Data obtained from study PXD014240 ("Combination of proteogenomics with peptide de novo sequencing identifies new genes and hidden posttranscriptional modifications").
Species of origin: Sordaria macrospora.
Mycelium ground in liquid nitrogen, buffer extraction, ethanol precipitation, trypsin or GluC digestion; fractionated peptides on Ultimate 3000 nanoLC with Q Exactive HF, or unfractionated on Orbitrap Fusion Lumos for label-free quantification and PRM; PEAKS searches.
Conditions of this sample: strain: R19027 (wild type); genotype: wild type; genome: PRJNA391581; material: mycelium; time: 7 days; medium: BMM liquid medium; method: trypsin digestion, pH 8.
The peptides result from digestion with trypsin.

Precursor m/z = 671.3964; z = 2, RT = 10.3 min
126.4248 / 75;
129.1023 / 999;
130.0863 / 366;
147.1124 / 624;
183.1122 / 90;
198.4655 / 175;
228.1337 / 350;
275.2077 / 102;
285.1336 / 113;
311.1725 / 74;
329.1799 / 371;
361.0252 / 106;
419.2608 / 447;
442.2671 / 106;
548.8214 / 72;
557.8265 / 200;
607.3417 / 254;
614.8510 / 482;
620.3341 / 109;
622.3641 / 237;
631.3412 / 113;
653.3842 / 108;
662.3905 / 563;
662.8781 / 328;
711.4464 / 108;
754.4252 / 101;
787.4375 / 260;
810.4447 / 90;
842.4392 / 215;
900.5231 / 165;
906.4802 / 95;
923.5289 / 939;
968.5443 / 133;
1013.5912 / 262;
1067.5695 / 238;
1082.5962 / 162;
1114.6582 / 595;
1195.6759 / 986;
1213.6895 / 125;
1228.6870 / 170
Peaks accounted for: y(1)-H2O (129.1023) | y(1)-NH3 (130.0863) | y(1) (147.1124) | b(2) (228.1337) | y(2) (275.2077) | b(3)-H2O (311.1725) | b(3) (329.1799) | y(4) (419.2608) | b(4) (442.2671) | y(10)-H2O(2+) (548.8214) | y(10)(2+) (557.8265) | y(11)(2+) (614.8510) | y(6) (631.3412) | p-H2O(2+) (662.3905) | p-NH3(2+) (662.8781) | b(6) (711.4464) | y(7) (787.4375) | y(8) (900.5231) | b(8) (923.5289) | y(9) (1013.5912) | b(10) (1067.5695) | y(10) (1114.6582) | b(11) (1195.6759) | y(11) (1228.6870)
Match: INTLIRPDGSKK (confidence 99%)
PTMs: none
Molecular formula: C58H104N18O18
Mass error: +0.5 ppm
Cleavages seen: 9 of 11
Source protein: Large ribosomal subunit protein uL23 N-terminal domain-containing protein (SMACR_07091, A0A8S8ZJ41)
Measured neutral mass: 1340.778 Da